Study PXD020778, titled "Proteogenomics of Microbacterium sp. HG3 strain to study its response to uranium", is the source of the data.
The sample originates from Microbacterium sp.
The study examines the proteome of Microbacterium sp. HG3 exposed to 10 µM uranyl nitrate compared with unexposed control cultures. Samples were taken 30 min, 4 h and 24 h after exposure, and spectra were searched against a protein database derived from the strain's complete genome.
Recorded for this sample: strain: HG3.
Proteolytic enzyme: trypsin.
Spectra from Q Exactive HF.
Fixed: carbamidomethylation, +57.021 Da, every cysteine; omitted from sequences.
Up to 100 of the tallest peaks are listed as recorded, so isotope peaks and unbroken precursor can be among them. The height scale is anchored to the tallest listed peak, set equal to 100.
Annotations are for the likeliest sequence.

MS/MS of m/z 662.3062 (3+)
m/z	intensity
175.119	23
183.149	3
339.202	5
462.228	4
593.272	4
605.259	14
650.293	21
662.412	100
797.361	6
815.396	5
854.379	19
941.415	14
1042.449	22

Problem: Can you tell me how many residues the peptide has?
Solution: Peptide length = 18 residues.

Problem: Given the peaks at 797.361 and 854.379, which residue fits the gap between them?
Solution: Gap: 57.018 | Match: glycine (G) | Residue mass: 57.021

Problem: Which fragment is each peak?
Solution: 175.12: y(1) +R | 462.23: y(4) +GTE | 593.27: y(5) +M | 650.29: y(6) +G | 797.36: y(7) +F | 854.38: y(8) +G | 941.42: y(9) +S | 605.26: b(5) | 815.40: b(7) +PL | 339.20: PLQ internal

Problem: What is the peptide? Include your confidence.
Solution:
1. M[+15.9949]KEEAPLQTSGFGMGTER: 99%

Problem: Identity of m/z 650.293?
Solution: m/z 650.293 is y(6): the last 6 residues (GMGTER), charge 1+.

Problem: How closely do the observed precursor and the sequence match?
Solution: Calc. m/z 662.3083, error -3.1 ppm.

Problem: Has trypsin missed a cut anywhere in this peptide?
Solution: 1 in total, after K2.